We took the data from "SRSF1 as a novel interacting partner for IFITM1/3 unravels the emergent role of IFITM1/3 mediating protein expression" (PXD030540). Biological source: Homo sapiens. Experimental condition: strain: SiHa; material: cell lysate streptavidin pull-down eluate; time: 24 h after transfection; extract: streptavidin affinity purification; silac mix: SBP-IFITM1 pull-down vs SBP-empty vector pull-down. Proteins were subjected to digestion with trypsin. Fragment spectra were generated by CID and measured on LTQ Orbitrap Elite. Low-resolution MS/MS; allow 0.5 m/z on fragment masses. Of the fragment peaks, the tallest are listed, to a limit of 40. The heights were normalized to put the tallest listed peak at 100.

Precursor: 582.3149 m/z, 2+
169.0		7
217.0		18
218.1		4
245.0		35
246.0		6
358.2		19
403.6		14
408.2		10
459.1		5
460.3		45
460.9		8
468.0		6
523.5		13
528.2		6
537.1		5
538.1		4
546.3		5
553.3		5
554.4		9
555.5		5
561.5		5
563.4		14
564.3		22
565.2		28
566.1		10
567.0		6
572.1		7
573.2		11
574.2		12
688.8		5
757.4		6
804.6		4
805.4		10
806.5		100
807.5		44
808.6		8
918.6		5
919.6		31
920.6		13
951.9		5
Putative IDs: {"IMLPWDPTGK[Label:13C(6)]": "fair, 70%"}
Peaks accounted for: y(4) (408.2) | y(5) (523.5) | y(7) (806.5) | y(7)++ (403.6) | y(8) (919.6) | y(8)++ (460.3) | b(2) (245.0) | b(3) (358.2) | a(2) (217.0) | precursor-H2O++ (573.2) | precursor-NH3++ (574.2) | y(7) isotope (807.5) | y(8) isotope (920.6)